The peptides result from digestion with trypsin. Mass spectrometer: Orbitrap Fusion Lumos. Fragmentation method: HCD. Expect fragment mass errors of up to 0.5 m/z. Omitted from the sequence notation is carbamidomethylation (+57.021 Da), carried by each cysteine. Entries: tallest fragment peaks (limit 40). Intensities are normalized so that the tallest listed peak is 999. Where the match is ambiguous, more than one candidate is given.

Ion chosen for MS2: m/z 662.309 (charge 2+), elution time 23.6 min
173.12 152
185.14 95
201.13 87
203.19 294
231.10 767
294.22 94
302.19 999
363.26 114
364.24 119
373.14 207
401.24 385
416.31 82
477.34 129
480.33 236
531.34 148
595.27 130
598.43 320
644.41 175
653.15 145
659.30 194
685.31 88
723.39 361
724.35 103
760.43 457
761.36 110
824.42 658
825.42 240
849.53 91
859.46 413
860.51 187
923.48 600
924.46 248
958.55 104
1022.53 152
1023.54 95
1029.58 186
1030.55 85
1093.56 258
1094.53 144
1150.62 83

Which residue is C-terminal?
Lysine [K].

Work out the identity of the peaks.
| m/z | ion |
|---|---|
| 294.22 | y2 |
| 480.33 | y4 |
| 595.27 | y5 |
| 723.39 | y7 |
| 824.42 | y8 |
| 923.48 | y9 |
| 1022.53 | y10 |
| 1093.56 | y11 |
| 231.10 | b2 |
| 302.19 | b3 |
| 401.24 | b4 |
| 1030.55 | b11 |
| 203.19 | a2 |
| 653.15 | precursor-H2O 2+ |
| 724.35 | y7 M+1 |
| 825.42 | y8 M+1 |
| 924.46 | y9 M+1 |
| 1023.54 | y10 M+1 |
| 1094.53 | y11 M+1 |

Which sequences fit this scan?
TEAVVTGADGEM(+15.99)K - firm, 99%

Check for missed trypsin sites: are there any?
Missed sites: 0.

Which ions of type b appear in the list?
b2, b3, b4 and b11.